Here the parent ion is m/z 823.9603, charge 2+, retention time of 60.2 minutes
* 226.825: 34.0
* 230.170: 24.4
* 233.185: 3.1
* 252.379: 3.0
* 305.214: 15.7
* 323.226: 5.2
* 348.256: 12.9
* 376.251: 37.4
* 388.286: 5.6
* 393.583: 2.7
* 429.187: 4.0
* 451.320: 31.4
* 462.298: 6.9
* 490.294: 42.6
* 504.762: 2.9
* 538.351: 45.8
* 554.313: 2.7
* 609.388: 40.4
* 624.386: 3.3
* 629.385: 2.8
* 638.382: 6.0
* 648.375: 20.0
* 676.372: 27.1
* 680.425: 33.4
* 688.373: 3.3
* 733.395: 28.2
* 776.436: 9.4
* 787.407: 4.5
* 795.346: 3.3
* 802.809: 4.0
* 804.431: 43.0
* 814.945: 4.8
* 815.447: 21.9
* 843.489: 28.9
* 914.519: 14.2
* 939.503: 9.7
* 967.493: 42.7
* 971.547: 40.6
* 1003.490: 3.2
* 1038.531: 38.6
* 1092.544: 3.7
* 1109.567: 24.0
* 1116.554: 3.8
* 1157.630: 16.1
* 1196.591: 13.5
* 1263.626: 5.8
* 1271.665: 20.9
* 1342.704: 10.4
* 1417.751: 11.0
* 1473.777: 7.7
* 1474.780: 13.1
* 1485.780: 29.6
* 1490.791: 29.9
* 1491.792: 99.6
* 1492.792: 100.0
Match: (tmtpro)-ANWGAYAASK(tmtpro)
How sure: near certain, 99%
Mods: a TMTpro tag on the N-terminus and a TMTpro tag on K10
Elemental formula: C63[13C]14H117N15[15N]4O20
Calculated mass: 1645.9073 Da
Precursor error: -0.8 ppm
Matched intensity: 61%
Cleavages seen: 9 of 9
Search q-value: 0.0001
Precursor neutral mass: 1645.906 Da
Residues the ladder does not order: none
Annotated peaks:
  451.32 y1
  538.35 y2
  609.39 y3
  680.43 y4
  843.49 y5
  914.52 y6
  971.55 y7
  1157.63 y8
  1271.67 y9
  376.25 b1
  490.29 b2
  676.37 b3
  733.40 b4
  804.43 b5
  967.49 b6
  1038.53 b7
  1109.57 b8
  1196.59 b9
  787.41 b5-NH3
  1092.54 b8-NH3
  348.26 a1
  462.30 a2
  648.38 a3
  776.44 a5
  939.50 a6
  815.45 p-NH3++
  429.19 internal NWGA
  305.21 tag ion

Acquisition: Digestion of the proteins employed trypsin. The data come from Orbitrap Fusion Lumos.